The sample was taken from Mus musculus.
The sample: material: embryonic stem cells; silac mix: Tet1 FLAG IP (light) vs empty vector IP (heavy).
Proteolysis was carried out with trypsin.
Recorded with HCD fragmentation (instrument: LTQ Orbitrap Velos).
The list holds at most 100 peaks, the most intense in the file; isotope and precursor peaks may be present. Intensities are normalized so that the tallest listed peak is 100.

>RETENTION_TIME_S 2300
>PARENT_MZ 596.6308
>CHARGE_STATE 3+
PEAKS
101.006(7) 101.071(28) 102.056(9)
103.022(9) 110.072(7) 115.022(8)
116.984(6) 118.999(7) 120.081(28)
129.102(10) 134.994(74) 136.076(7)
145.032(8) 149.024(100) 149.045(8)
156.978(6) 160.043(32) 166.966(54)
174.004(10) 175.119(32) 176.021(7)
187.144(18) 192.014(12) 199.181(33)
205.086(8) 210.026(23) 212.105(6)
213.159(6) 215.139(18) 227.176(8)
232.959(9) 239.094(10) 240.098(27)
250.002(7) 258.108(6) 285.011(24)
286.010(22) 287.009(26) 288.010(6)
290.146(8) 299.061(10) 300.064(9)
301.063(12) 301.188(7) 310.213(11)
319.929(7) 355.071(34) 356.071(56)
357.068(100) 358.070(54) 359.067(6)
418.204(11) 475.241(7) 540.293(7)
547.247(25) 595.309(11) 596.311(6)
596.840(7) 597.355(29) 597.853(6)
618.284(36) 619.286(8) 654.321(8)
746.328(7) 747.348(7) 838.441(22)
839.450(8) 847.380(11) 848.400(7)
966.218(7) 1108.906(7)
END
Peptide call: LTLVEQEQTQAEQDR
Probability correct: 99%
Modifications: none
Elemental formula: C73H122N22O30
Precursor error: +0.5 ppm
Explained intensity: 16%
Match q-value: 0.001
Taxon: Mus musculus
Observed mass: 1786.871 Da
Assigned peaks: 618.284 y5; 175.119 y1; 101.071 Imm-Q; 547.247 y4; 187.144 a2; 215.139 b2; 418.204 y3; 310.213 b3-H2O; 102.056 Imm-E; 619.286 y5 M+1; 290.146 y2